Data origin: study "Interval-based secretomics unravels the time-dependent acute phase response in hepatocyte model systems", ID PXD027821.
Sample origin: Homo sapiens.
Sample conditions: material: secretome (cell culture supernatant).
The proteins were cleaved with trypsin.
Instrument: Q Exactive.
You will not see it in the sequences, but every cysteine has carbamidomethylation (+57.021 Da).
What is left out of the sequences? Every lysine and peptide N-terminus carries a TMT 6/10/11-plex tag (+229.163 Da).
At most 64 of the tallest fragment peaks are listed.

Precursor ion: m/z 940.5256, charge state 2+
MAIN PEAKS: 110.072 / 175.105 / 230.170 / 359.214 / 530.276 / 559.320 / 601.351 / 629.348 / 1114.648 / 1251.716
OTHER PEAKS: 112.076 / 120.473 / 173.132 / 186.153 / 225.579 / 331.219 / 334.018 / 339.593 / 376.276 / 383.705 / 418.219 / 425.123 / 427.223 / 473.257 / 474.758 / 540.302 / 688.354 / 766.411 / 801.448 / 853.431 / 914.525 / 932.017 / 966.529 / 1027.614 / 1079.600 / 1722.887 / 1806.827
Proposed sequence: ENGVHSLIIEPVTSR [very strong]
Formula: C79[13C]4H139N22[15N]O26; Monoisotopic mass: 1879.0366 Da; Mass error: +0.0 ppm; Explained intensity: 78%; Source protein: Palladin (PALLD, Q8WX93); Protein's organism: Homo sapiens; Stretches of unproven order: P11-R15
Explained peaks: {"imm. H": 110.072, "intact tag": 230.170, "a1": 331.219, "b1": 359.214, "b2": 473.257, "b7-H2O++": 474.758, "b3": 530.276, "b8++": 540.302, "y5": 559.320, "a4": 601.351, "b4": 629.348, "y6": 688.354, "b5": 766.411, "y7": 801.448, "b6": 853.431, "y8": 914.525, "precursor-NH3++": 932.017, "b7": 966.529, "y9": 1027.614, "b8": 1079.600, "y10": 1114.648, "y11": 1251.716}